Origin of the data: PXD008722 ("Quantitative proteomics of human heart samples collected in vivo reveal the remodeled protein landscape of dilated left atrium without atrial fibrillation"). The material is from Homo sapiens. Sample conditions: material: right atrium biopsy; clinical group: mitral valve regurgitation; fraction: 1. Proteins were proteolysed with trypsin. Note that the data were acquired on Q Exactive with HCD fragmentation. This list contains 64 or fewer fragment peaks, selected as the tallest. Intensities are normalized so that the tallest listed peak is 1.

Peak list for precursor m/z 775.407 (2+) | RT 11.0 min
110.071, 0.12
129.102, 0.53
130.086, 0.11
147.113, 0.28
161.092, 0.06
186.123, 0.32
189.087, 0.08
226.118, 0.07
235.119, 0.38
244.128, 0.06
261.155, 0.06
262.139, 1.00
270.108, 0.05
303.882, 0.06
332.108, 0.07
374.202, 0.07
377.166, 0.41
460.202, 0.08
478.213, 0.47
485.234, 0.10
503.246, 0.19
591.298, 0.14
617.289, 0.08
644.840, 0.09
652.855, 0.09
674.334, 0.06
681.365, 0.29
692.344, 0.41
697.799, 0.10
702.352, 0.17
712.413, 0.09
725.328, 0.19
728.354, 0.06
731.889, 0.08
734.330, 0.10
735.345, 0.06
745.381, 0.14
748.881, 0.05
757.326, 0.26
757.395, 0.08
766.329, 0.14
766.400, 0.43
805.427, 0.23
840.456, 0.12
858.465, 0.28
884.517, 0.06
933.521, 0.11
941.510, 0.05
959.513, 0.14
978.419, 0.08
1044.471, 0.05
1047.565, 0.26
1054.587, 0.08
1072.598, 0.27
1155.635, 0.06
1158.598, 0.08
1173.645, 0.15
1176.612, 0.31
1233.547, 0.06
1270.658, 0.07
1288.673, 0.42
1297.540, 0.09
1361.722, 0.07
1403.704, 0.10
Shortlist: {"STGKENKITITN(deam)DK": "99%"}
Mods: deamidation on N12; Chemical formula: C64H112N18O26; Calculated mass: 1548.7995 Da; Matched intensity: 80%; Backbone bonds with an ion: 13 of 13; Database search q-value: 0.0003; Measured neutral mass: 1548.799 Da; Order not fixed by the main ion series: none
Matched peaks: {"y1": 147.113, "y2": 262.139, "y3": 377.166, "y4": 478.213, "y5": 591.298, "y6": 692.344, "y7": 805.427, "y8": 933.521, "y9": 1047.565, "y10": 1176.612, "y11++": 652.855, "y12": 1361.722, "y12++": 681.365, "y13++": 731.889, "b2": 189.087, "b4": 374.202, "b5": 503.246, "b6": 617.289, "b7": 745.381, "b8": 858.465, "b9": 959.513, "b10": 1072.598, "b11": 1173.645, "b12": 1288.673, "b12++": 644.840, "b13": 1403.704, "b13++": 702.352, "y1-H2O": 129.102, "y1-NH3": 130.086, "y2-H2O": 244.128, "y4-H2O": 460.202, "y6-H2O": 674.334, "y10-H2O": 1158.598, "b5-H2O": 485.234, "b7-NH3": 728.354, "b8-H2O": 840.456, "b9-H2O": 941.510, "b10-H2O": 1054.587, "b11-H2O": 1155.635, "b12-H2O": 1270.658, "a2": 161.092, "parent-H2O++": 766.400, "int. GK": 186.123, "int. TN(deam)D": 332.108}